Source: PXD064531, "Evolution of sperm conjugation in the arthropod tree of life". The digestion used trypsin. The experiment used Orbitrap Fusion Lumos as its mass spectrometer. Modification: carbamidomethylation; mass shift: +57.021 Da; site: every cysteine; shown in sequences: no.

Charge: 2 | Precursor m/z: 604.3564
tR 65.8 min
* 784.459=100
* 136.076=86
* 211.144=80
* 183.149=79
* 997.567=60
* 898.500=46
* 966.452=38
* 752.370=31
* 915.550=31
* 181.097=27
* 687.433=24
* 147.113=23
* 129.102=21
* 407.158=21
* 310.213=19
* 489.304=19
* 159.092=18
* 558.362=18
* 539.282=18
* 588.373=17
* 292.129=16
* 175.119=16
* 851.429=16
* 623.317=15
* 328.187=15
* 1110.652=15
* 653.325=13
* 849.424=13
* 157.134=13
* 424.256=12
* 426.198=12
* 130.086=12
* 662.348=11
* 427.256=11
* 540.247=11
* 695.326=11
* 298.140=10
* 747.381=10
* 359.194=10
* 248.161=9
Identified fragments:
147.113 → y(1)+
558.362 → y(6)+
784.459 → y(8)+
898.500 → y(9)+
997.567 → y(10)+
1110.652 → y(11)+
211.144 → b(2)+
310.213 → b(3)+
424.256 → b(4)+
129.102 → y(1)-H2O+
130.086 → y(1)-NH3+
183.149 → a(2)+
298.140 → internal PEA
426.198 → internal PEAGA
539.282 → internal PEAGAL
Proposed peptide: PLVNPEAGALVK
Certainty: 0.99
PTMs: none | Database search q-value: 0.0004 | From protein: Vitellogenin domain-containing protein (g.24574, A0A1B6F8A2) | Location: 189-200 | Measured neutral mass: 1206.698 Da | Order not fixed by the main ion series: P5-E6, A7-V11